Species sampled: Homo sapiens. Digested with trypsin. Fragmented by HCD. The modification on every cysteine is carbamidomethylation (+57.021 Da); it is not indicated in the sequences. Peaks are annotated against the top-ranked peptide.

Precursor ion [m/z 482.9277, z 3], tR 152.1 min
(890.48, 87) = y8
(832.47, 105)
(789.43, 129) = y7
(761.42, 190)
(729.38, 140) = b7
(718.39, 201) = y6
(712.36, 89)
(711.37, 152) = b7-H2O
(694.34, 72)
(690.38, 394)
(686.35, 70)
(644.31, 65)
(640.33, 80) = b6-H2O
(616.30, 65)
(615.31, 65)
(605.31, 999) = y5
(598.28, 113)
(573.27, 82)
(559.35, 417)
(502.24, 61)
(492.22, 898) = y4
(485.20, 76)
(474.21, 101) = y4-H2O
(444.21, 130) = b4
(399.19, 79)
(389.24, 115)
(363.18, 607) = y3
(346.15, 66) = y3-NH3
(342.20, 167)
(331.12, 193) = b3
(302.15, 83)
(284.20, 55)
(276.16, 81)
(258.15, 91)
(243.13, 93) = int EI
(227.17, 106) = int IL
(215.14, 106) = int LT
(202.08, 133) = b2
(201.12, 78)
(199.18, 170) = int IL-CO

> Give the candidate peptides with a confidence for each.
* SNEILTAIIQ[Deamidated]GMR - 99%